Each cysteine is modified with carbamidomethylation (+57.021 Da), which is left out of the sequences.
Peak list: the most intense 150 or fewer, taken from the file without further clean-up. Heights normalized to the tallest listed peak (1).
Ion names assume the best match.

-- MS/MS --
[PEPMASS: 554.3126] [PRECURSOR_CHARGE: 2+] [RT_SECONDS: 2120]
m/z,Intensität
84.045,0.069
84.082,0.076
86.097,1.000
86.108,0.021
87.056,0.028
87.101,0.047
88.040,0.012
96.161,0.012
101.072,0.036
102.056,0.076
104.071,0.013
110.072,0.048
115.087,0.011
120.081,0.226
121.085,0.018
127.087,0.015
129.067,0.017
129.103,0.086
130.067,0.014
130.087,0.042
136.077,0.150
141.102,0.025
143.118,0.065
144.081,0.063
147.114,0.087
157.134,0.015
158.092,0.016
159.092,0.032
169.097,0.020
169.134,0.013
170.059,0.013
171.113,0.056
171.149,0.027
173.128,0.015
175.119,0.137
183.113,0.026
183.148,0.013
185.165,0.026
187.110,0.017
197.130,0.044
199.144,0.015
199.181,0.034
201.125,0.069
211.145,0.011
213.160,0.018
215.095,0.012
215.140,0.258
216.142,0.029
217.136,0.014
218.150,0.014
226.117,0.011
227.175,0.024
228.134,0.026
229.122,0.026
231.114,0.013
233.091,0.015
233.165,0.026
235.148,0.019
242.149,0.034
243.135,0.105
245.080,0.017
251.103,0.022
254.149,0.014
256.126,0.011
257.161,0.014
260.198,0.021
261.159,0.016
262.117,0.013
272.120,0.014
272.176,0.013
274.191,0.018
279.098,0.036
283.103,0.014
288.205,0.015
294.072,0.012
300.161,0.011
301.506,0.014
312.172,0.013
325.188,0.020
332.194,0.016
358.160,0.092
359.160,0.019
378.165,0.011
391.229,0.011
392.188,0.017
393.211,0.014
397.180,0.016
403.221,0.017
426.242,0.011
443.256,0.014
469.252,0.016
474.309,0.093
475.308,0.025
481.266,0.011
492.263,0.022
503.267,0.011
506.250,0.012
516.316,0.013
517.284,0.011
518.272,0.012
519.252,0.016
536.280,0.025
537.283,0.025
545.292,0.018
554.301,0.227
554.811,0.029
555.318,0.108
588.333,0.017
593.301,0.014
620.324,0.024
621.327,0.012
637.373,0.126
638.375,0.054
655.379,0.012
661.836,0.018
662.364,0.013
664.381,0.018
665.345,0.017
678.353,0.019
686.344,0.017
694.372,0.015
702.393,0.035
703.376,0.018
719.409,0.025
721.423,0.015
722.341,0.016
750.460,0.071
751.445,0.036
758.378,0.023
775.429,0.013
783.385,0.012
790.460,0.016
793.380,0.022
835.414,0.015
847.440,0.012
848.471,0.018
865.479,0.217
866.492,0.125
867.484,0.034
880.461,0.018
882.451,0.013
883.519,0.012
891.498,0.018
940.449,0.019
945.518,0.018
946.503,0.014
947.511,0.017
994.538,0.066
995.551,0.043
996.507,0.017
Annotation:
175.119  y1 +R
274.191  y2 +V
474.309  y4 +SI
637.373  y5 +Y
750.460  y6 +L
865.479  y7 +D
994.538  y8 +Q[Deamidated]
243.135  b2 +LQ[Deamidated]
358.160  b3 +D
158.092  y1-NH3
257.161  y2-NH3
848.471  y7-NH3
215.140  a2
545.292  precursor-H2O(2+)
173.128  int(SI-CO)
183.113  int(SI-H2O)
185.165  int(IV-CO)
201.125  int(SI)
213.160  int(IV)
229.122  int(DL)
245.080  int(Q[Deamidated]D)
251.103  int(YS)
392.188  int(DLY)
86.097  imm(L/I)
88.040  imm(D)
136.077  imm(Y)
87.101  imm(L/I) isotope
216.142  a2 isotope
359.160  b3 isotope
475.308  y4 isotope
638.375  y5 isotope
Suggested sequence: LQ[Deamidated]DLYSIVR (confident, 99%)
PTMs: deamidation on Q2
Calculated monoisotopic mass: 1106.5972 Da
Mass error: +12.2 ppm
Share of listed intensity explained: 46%
Backbone bonds with an ion: 7 of 8
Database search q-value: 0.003
Protein match: Collagen alpha-1(XVIII) chain (COL18A1, P39060)
Residues the ladder does not order: S6-I7

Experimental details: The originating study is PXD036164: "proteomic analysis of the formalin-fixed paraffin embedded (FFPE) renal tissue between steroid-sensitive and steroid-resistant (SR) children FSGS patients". The specimen is from Homo sapiens. Recorded for this sample: material: kidney biopsy, formalin-fixed paraffin-embedded; clinical group: focal segmental glomerulosclerosis (children). The digest was prepared with trypsin. These are HCD spectra acquired on Q Exactive HF.